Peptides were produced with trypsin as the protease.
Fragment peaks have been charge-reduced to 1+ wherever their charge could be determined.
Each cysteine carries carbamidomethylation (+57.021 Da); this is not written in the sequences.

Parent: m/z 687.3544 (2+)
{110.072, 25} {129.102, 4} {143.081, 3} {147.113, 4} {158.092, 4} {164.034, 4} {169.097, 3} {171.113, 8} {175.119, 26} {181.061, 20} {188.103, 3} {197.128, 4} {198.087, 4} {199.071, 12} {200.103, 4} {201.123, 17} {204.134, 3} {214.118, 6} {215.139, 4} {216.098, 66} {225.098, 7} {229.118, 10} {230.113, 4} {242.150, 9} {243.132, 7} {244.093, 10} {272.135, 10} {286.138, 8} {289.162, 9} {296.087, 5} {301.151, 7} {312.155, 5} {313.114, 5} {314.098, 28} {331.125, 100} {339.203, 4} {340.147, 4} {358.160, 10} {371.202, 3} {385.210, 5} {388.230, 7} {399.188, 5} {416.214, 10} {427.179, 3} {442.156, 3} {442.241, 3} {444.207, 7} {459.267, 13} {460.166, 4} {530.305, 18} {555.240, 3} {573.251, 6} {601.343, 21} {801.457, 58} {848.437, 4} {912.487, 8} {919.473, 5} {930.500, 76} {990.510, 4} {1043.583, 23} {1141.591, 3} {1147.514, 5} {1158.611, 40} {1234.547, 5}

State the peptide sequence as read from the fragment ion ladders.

The precursor ion (m/z 687.3544, charge 2+) has a neutral mass of 1372.694 Da.

Series: y; read from: C-terminus; start: water plus a proton (19.018):
y1 175.119: +156.101 = R
y2 289.162: +114.043 = N
y3 388.230: +99.068 = V
y4 459.267: +71.037 = A
y5 530.305: +71.038 = A
y6 601.343: +71.038 = A
y8 801.457: +200.114 = a gap that may be L/I + S, or T + V (this step gives no order)
y9 930.500: +129.043 = E
y10 1043.583: +113.083 = L/I
y11 1158.611: +115.028 = D
End of the y ladder to MH+: 215.09 = a gap that may be N + T, or Q + S (this step gives no order)

In the b series, reading runs from the N-terminus and begins at a proton (1.007):
b2 216.098: +215.091 = a gap that may be N + T, or Q + S (this step gives no order)
b3 331.125: +115.027 = D
b4 444.207: +113.082 = L/I
b5 573.251: +129.044 = E

Partial sequence: [gap 215.091]DLE[gap 200.114]AAAVNR. L stands for leucine or isoleucine, which have the same mass.

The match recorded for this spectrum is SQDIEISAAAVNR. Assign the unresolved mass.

215.091 Da is SQ, whose residues add up to 215.091.
200.114 Da is IS, whose residues add up to 200.116.
Calculated mass 1372.695 Da; observed 1372.694 Da.

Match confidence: almost certain, 99%
What each peak is:
143.081	int(AA)
158.092	y1-NH3
171.113	int(AV)
175.119	y1
188.103	a2
198.087	b2-H2O
199.071	b2-NH3
201.123	int(IS)
214.118	int(VN)
215.139	int(IE-CO)
216.098	b2
229.118	int(DI)
230.113	int(SAA)
242.150	int(AAV)
243.132	int(IE)
244.093	int(QD)
272.135	y2-NH3
289.162	y2
301.151	int(SAAA)
313.114	b3-H2O
314.098	b3-NH3
331.125	b3
358.160	int(DIE)
371.202	y3-NH3
388.230	y3
416.214	a4
427.179	b4-NH3
442.241	y4-NH3
444.207	b4
459.267	y4
530.305	y5
555.240	b5-H2O
573.251	b5
601.343	y6
801.457	y8
912.487	y9-H2O
930.500	y9
1043.583	y10
1141.591	y11-NH3
1158.611	y11